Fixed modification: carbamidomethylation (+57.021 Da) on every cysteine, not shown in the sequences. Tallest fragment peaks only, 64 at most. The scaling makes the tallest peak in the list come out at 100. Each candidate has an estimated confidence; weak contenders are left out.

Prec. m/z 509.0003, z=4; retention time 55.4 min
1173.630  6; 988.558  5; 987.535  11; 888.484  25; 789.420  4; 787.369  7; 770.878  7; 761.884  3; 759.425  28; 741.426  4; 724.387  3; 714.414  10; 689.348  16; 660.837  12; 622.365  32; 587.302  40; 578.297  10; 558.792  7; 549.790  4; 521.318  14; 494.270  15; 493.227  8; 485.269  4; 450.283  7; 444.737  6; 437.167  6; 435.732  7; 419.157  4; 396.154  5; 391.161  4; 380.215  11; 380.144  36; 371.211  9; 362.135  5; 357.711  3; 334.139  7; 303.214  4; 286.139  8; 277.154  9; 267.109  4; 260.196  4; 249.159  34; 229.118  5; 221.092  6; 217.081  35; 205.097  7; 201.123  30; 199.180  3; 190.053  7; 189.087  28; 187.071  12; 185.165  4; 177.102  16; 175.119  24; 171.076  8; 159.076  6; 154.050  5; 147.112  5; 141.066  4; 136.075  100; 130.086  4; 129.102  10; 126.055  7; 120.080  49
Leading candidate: SEYIYGFGEVEHTAFKR (high)
Elemental formula: C94H133N23O28; Explained intensity: 82%; Cleavages seen: 15 of 16; Protein's organism: Homo sapiens; Residues the ladder does not order: S1-E2
Peak identities:
120.080,imm F
136.075,imm Y
159.076,GE-CO internal
175.119,y_1
177.102,GF-CO internal
187.071,GE internal
189.087,a_2
201.123,EV-CO internal
205.097,GF internal
217.081,b_2
221.092,YG internal
229.118,EV internal
249.159,YI-CO internal
267.109,EH internal
277.154,YI internal
286.139,GEV internal
303.214,y_2
334.139,FGE internal
362.135,b_3-H2O
371.211,y_6-H2O(2+)
380.144,b_3
380.215,y_6(2+)
391.161,GFGE internal
435.732,y_7-H2O(2+)
444.737,y_7(2+)
450.283,y_3
485.269,y_8-H2O(2+)
493.227,b_4
494.270,y_8(2+)
521.318,y_4
549.790,y_9-H2O(2+)
558.792,y_9(2+)
578.297,y_10-H2O(2+)
587.302,y_10(2+)
622.365,y_5
660.837,y_11(2+)
689.348,y_12(2+)
759.425,y_6
770.878,y_13(2+)
987.535,y_8

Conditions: This sample is of Homo sapiens origin. Recorded for this sample: clinical group: histologically normal; time: fetal; material: gut; extract: basic reversed-phase peptide fractionation; method: basic reversed-phase fractionation, LTQ Orbitrap Elite; fraction: 23. Peptide fragmentation: HCD.